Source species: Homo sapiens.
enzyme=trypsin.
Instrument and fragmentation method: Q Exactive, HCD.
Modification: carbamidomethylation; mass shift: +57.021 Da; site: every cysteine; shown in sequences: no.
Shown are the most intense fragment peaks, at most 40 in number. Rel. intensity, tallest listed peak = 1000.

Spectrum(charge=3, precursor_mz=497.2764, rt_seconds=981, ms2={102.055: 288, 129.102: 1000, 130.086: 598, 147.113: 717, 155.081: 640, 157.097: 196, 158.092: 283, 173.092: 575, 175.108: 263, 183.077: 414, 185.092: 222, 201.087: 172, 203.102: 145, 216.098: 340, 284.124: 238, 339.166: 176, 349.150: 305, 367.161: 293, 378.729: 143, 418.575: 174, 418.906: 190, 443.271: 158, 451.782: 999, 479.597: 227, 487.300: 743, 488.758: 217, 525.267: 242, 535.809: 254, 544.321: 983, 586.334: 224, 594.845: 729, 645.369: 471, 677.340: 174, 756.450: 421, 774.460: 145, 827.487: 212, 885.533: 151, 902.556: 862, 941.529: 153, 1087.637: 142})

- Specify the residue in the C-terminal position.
  Lysine, symbol K.

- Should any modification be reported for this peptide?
  No modification to report.

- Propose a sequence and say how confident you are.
  1) EATTNAPFRLNKK - 0.99

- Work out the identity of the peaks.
  102.055 is a1+, 129.102 is y1-H2O+, 130.086 is y1-NH3+, 147.113 is y1+, 173.092 is a2+, 175.108 is internal TT-CO, 183.077 is b2-H2O+, 185.092 is internal TT-H2O, 201.087 is b2+, 203.102 is internal TT, 216.098 is internal TN, 284.124 is b3-H2O+, 443.271 is y7-NH3++, 451.782 is y7++, 487.300 is y8++, 535.809 is y9-NH3++, 544.321 is y9++, 586.334 is y10-NH3++, 594.845 is y10++, 645.369 is y11++, 756.450 is internal PFRLNK, 885.533 is y7-NH3+, 902.556 is y7+, 1087.637 is y9+